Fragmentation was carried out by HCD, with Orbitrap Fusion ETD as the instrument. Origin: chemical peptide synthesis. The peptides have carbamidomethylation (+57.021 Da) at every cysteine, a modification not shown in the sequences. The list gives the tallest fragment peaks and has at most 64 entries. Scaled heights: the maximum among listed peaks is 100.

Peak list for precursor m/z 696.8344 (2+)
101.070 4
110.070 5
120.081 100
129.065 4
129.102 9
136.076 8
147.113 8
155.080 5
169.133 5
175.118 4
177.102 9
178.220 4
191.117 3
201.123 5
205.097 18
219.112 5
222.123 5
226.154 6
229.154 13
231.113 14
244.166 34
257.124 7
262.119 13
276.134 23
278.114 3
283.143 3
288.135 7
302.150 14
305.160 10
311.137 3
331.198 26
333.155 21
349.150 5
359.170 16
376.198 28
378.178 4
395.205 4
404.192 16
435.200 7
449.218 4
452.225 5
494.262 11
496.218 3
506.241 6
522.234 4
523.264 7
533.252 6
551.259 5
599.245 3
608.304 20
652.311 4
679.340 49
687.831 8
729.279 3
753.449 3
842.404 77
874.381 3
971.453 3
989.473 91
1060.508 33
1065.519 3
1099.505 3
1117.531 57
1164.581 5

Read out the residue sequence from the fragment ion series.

Precursor: m/z 696.8344; charge: 2+; neutral mass: 1391.654 Da.

From the C-terminus, the y series, with water plus one proton (19.018) as its origin:
y1 147.113: +128.095 = K
y2 244.166: +97.053 = P
y3 331.198: +87.032 = S
y4 494.262: +163.064 = Y
y5 608.304: +114.042 = N
y6 679.340: +71.036 = A
y7 842.404: +163.064 = Y
y8 989.473: +147.069 = F
y9 1060.508: +71.035 = A
y10 1117.531: +57.023 = G
From the final y ion to the full peptide (MH+): 275.13 = a gap that fits F + Q, or K + M(+15.99) (order open)

Start at 1.007 (a proton) and follow the b series from the N-terminus:
b ion 129.065: +128.058 = a gap that fits Q, or A + G (order open)
b ion 276.134: +147.069 = F
b ion 333.155: +57.021 = G
b ion 404.192: +71.037 = A
b ion 551.259: +147.067 = F

The steps fix [128.058 Da]FGAFYANYSPK, where a mass stands for residues that they leave open.

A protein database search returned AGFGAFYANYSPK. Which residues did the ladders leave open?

Gap 128.058 -> AG (128.059)
Calculated mass 1391.651 Da; observed 1391.654 Da.

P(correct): 0.99
Peaks accounted for:
- a2, 101.070
- imm(F), 120.081
- b2, 129.065
- y1-H2O, 129.102
- imm(Y), 136.076
- y1, 147.113
- int. GF-CO, 177.102
- int. AF-CO, 191.117
- int. GF, 205.097
- int. AF, 219.112
- y2-H2O, 226.154
- y2, 244.166
- int. GFG, 262.119
- b3, 276.134
- int. NY, 278.114
- int. FY-CO, 283.143
- a4, 305.160
- int. FY, 311.137
- y3, 331.198
- b4, 333.155
- int. YAN, 349.150
- a5, 376.198
- b5, 404.192
- y4, 494.262
- int. FYAN, 496.218
- a6, 523.264
- b6-H2O, 533.252
- b6, 551.259
- y5, 608.304
- y12-H2O(2+), 652.311
- y6, 679.340
- parent-H2O(2+), 687.831
- y7, 842.404
- y8-H2O, 971.453
- y8, 989.473
- y9, 1060.508
- y10, 1117.531